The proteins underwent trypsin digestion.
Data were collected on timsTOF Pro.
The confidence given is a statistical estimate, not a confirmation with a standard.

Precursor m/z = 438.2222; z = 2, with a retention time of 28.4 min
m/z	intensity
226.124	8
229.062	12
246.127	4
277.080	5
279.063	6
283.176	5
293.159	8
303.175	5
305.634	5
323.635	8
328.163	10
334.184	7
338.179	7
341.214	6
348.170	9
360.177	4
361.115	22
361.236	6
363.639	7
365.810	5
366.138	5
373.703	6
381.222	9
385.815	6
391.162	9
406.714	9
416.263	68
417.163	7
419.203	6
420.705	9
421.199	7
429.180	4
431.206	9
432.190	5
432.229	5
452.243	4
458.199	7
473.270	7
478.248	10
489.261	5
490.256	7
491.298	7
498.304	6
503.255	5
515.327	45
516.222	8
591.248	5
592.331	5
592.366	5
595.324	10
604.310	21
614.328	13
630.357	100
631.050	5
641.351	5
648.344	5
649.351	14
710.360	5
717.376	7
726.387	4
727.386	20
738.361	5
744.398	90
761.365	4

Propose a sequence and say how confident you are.
* MNDVLQR, secure, 99%

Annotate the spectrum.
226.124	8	?
229.062	12	b2-NH3
246.127	4	?
277.080	5	?
279.063	6	?
283.176	5	?
293.159	8	?
303.175	5	y2
305.634	5	?
323.635	8	?
328.163	10	?
334.184	7	?
338.179	7	?
341.214	6	internal VLQ
348.170	9	?
360.177	4	?
361.115	22	b3
361.236	6	?
363.639	7	?
365.810	5	?
366.138	5	?
373.703	6	?
381.222	9	?
385.815	6	?
391.162	9	?
406.714	9	?
416.263	68	y3
417.163	7	?
419.203	6	?
420.705	9	?
421.199	7	?
429.180	4	?
431.206	9	?
432.190	5	?
432.229	5	?
452.243	4	?
458.199	7	?
473.270	7	?
478.248	10	?
489.261	5	?
490.256	7	?
491.298	7	?
498.304	6	y4-NH3
503.255	5	?
515.327	45	y4
516.222	8	?
591.248	5	?
592.331	5	?
592.366	5	?
595.324	10	?
604.310	21	?
614.328	13	?
630.357	100	y5
631.050	5	?
641.351	5	?
648.344	5	?
649.351	14	?
710.360	5	?
717.376	7	?
726.387	4	y6-H2O
727.386	20	y6-NH3
738.361	5	?
744.398	90	y6
761.365	4	?

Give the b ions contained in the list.
b3.

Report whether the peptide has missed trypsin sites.
No, none.

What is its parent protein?
Probable coniferyl aldehyde dehydrogenase (calB, Q9A777), residues 16 to 22.